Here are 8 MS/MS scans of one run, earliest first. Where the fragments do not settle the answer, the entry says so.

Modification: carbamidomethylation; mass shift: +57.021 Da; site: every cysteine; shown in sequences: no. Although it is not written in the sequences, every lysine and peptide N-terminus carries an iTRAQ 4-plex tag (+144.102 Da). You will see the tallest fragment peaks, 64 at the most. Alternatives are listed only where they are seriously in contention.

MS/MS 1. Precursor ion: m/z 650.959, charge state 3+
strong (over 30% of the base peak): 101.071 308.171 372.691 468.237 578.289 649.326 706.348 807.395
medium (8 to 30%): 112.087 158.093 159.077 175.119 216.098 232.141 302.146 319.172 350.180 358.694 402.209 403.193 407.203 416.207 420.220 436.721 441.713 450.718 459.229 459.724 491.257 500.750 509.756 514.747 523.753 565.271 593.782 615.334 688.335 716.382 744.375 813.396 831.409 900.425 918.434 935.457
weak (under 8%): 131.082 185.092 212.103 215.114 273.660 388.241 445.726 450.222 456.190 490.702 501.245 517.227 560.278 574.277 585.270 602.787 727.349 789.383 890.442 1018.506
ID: SRTGS(+79.97)ESSQTGASATSGR (95%)
Modified residues: phosphorylation on S5
Calculated mass: 1949.8562 Da
Intensity explained: 70%
Measured neutral mass: 1949.855 Da
Peak annotations:
ion	m/z
immonium Q	101.071
immonium R-NH3	112.087
int(TG-CO)	131.082
y1-NH3	158.093
int(TG)	159.077
y1	175.119
y2-NH3	215.114
int(SQ)	216.098
b1	232.141
b4 2+	273.660
y3-NH3	302.146
b5-H3PO4 2+	308.171
y3	319.172
b6-H3PO4 2+	372.691
b2	388.241
y4-H2O	402.209
y4-NH3	403.193
b7-H3PO4 2+	416.207
y4	420.220
b7-H2O 2+	456.190
y10-H2O 2+	459.229
b8-H3PO4 2+	459.724
y5	491.257
b9-H3PO4 2+	523.753
y6-H2O	560.278
b10-H3PO4 2+	574.277
y6	578.289
b11-H3PO4 2+	602.787
b5-H3PO4	615.334
y7	649.326
y8-H2O	688.335
y8	706.348
b6-H3PO4	744.375
y9-H2O	789.383
y9	807.395
b7-H3PO4	831.409
b8-H3PO4	918.434
y10	935.457

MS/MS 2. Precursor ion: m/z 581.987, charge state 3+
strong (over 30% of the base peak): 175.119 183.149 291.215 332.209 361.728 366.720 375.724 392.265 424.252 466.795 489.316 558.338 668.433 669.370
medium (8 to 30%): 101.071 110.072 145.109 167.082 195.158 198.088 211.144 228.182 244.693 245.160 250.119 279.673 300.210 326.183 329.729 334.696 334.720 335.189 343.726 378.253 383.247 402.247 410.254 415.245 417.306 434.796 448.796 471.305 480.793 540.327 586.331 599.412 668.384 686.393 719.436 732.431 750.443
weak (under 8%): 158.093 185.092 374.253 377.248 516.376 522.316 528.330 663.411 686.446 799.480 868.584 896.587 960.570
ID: KVM(+15.99)SPLQS(+79.97)PTK (99%)
Modified residues: oxidation on M3 and phosphorylation on S8
Calculated mass: 1742.9367 Da
Intensity explained: 56%
Measured neutral mass: 1742.939 Da
Peak annotations:
ion	m/z
immonium Q	101.071
intact tag	145.109
int(SP-H2O)	167.082
int(PL-CO)	183.149
int(SP)	185.092
int(PL)	211.144
y3 2+	245.160
y4-H3PO4 2+	279.673
y1	291.215
b3 2+	332.209
b4-H2O 2+	366.720
y2-H2O	374.253
b4 2+	375.724
y2	392.265
b5-H2O 2+	415.245
b1	417.306
b5 2+	424.252
y3-H2O	471.305
b6 2+	480.793
y3	489.316
b2	516.376
y4-H3PO4	558.338
b3-CH4SO	599.412
b3	663.411
y5-H3PO4	686.393
b4-CH4SO	686.446
b4-H2O	732.431
b4	750.443
y6-H3PO4	799.480
b6-CH4SO	896.587

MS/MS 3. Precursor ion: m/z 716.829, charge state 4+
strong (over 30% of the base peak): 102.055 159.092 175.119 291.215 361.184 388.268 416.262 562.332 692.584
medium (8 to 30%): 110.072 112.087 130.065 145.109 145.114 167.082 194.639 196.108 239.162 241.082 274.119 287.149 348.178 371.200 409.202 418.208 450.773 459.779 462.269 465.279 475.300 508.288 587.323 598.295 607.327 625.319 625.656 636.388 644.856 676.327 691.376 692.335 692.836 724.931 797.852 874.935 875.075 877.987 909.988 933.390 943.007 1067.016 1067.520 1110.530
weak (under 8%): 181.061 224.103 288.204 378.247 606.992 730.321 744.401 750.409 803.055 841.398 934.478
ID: TDWSSGDASRPSSDSADS(+79.97)PKSSLR (85%)
Modified residues: phosphorylation on S18
Calculated mass: 2863.2865 Da
Intensity explained: 36%
Measured neutral mass: 2863.287 Da
Peak annotations:
ion	m/z
immonium R-NH3	112.087
intact tag	145.109
immonium W	159.092
y1	175.119
y2	288.204
b2	361.184
y6 2+	416.262
y7-H3PO4 2+	450.773
y4	462.269
y8-H3PO4 2+	508.288
y10-H3PO4 2+	587.323
parent-H3PO4 4+	692.335
parent-H3PO4 4+ iso1	692.584
parent-H3PO4 4+ iso2	692.836
y20-H3PO4 2+	1067.016
y20-H3PO4 2+ iso1	1067.520
y21-H3PO4 2+	1110.530

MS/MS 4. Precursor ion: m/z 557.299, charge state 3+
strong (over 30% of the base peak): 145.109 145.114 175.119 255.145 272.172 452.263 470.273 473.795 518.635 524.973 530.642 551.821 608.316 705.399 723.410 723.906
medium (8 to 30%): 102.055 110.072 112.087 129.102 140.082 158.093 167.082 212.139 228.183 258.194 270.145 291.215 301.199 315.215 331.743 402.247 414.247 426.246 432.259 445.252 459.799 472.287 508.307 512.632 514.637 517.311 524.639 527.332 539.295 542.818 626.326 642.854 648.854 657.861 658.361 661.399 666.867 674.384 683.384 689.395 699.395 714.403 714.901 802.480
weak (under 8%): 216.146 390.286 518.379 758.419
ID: LSSLEKSS(+79.97)PTPR (95%)
Modified residues: phosphorylation on S8
Calculated mass: 1668.8691 Da
Intensity explained: 52%
Measured neutral mass: 1668.875 Da
Peak annotations:
ion	m/z
immonium E	102.055
immonium R-NH3	112.087
intact tag	145.109
y1-NH3	158.093
y1	175.119
y2-NH3	255.145
b1	258.194
y2	272.172
int(EK)	402.247
b3-H2O	414.247
b3	432.259
y4-H2O	452.263
y4	470.273
b6 2+	473.795
b7-H2O 2+	508.307
b7 2+	517.311
parent-H3PO4 3+	524.639
parent-H3PO4 3+ iso1	524.973
b4-H2O	527.332
y5-H3PO4	539.295
b8-H3PO4 2+	551.821
y6-H3PO4	626.326
y11-H3PO4 2+	657.861
y11-H3PO4 2+ iso1	658.361
b5	674.384
b11-H3PO4 2+	699.395

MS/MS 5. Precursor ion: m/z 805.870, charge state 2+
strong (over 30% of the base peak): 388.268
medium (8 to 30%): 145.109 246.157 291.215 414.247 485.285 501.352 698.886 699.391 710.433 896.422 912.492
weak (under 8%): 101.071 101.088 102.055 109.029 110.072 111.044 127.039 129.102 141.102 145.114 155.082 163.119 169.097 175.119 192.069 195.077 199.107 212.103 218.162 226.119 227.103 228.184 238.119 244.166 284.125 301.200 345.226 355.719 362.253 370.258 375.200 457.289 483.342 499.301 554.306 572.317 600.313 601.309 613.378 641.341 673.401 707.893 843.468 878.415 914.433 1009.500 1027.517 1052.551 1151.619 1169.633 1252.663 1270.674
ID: TVS(+79.97)ASS(+79.97)TGDLPK (60%); or TVS(+79.97)ASST(+79.97)GDLPK (30%)
Measured neutral mass: 1609.725 Da
Peak annotations (first sequence):
ion	m/z
intact tag	145.109
a1	218.162
b1	246.157
y1	291.215
b2	345.226
y2-H2O	370.258
y2	388.268
b3-H3PO4	414.247
y3-H2O	483.342
b4-H3PO4	485.285
y3	501.352
b5-H3PO4	572.317
y5	673.401
y7-H3PO4	843.468

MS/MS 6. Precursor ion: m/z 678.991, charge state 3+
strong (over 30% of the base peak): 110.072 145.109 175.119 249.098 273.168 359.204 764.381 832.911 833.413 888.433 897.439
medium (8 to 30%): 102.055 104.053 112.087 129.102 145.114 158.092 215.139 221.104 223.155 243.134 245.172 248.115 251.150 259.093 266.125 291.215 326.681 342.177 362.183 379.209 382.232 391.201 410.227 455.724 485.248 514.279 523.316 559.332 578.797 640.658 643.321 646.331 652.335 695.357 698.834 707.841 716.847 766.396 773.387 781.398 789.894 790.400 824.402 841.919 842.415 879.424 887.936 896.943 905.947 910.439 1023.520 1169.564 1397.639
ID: QHLEEELMAARGS(+79.97)PSR (99%)
Modified residues: phosphorylation on S13
Calculated mass: 2033.9476 Da
Intensity explained: 65%
Measured neutral mass: 2033.951 Da
Peak annotations:
ion	m/z
immonium E	102.055
immonium M	104.053
immonium H	110.072
immonium R-NH3	112.087
intact tag	145.109
y1-NH3	158.092
y1	175.119
int(LE-CO)	215.139
int(HL-CO)	223.155
int(LE)	243.134
a1	245.172
int(HL)	251.150
int(EE)	259.093
b1	273.168
b4 2+	326.681
y3-NH3	342.177
y3	359.204
a2	382.232
b5 2+	391.201
b2	410.227
b6 2+	455.724
y5-H3PO4	485.248
y10-H3PO4 2+	514.279
b3	523.316
y11-H3PO4 2+	578.797
y12-H3PO4 2+	643.321
parent-H3PO4 3+	646.331
y13-H3PO4 2+	707.841
b5	781.398
b13-H3PO4 2+	789.894
b13-H3PO4 2+ iso1	790.400
y15-H3PO4 2+	832.911
y15-H3PO4 2+ iso1	833.413
b6	910.439
b7	1023.520

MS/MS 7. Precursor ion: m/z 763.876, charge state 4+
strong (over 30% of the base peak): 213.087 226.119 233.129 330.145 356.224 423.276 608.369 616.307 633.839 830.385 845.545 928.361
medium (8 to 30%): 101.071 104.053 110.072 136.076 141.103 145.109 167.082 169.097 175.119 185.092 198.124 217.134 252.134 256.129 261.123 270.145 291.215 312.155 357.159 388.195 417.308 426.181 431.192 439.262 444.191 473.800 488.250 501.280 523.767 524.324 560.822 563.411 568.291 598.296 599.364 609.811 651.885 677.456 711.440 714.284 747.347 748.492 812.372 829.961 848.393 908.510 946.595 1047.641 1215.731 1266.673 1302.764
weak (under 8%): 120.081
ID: SS(+79.97)SLDMTPYSTPQMSPATTPANKK (45%); or SSS(+79.97)LDMTPYSTPQMSPATTPANKK (40%); or S(+79.97)SSLDMTPYSTPQMSPATTPANKK (15%)
Measured neutral mass: 3051.475 Da
Peak annotations (first sequence):
ion	m/z
immonium Q	101.071
immonium M	104.053
immonium Y	136.076
int(PA-CO)	141.103
intact tag	145.109
int(SP-H2O)	167.082
int(PA)	169.097
int(SP)	185.092
int(PQ-CO)	198.124
int(PQ)	226.119
int(PY-CO)	233.129
int(PAT-H2O)	252.134
int(SPA)	256.129
int(PY)	261.123
int(PAT)	270.145
y1	291.215
int(PQM)	357.159
b3-H3PO4	388.195
y5 2+	423.276
int(PQMS)	444.191
y6 2+	473.800
b4-H3PO4	501.280
y7 2+	524.324
y2	563.411
y9-H2O 2+	599.364
y9 2+	608.369
b5-H3PO4	616.307
y10 2+	651.885
y3	677.456
b5	714.284
b6-H3PO4	747.347
y4	748.492
y13 2+	829.961
y5	845.545
b7-H3PO4	848.393
b7-H2O	928.361
y6	946.595
y7	1047.641
y9	1215.731
y10	1302.764

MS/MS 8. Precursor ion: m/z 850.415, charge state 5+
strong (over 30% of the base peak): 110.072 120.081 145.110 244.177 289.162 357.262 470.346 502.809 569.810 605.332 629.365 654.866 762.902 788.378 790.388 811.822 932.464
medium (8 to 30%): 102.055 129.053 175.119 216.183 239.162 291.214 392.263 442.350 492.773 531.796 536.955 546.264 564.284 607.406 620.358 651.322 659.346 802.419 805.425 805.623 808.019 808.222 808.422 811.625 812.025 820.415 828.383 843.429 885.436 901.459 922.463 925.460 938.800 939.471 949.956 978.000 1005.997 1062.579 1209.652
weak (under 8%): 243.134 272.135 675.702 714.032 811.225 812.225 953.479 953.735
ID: VLLHS(+79.97)PGRPSS(+79.97)PRFSSLDLEEDSEVFKMLQENR (35%); or VLLHS(+79.97)PGRPSSPRFS(+79.97)SLDLEEDSEVFKMLQENR (10%); or VLLHSPGRPSS(+79.97)PRFS(+79.97)SLDLEEDSEVFKMLQENR (10%); or VLLHS(+79.97)PGRPSSPRFSS(+79.97)LDLEEDSEVFKMLQENR (10%)
Measured neutral mass: 4247.039 Da
Peak annotations (first sequence):
ion	m/z
immonium E	102.055
immonium H	110.072
immonium F	120.081
intact tag	145.110
y1	175.119
a1	216.183
int(LE)	243.134
b1	244.177
y2-NH3	272.135
y2	289.162
b2	357.262
a3	442.350
b3	470.346
y7 2+	531.796
y4	546.264
y8 2+	605.332
b4	607.406
y9 2+	654.866
y5	659.346
y11 2+	762.902
y6	790.388
y12 2+	820.415
y15 2+	1005.997
y7	1062.579
y8	1209.652

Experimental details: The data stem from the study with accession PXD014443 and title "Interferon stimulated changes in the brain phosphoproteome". Organism of origin: Mus musculus. Digestion of the proteins employed trypsin. Instrument: Q Exactive.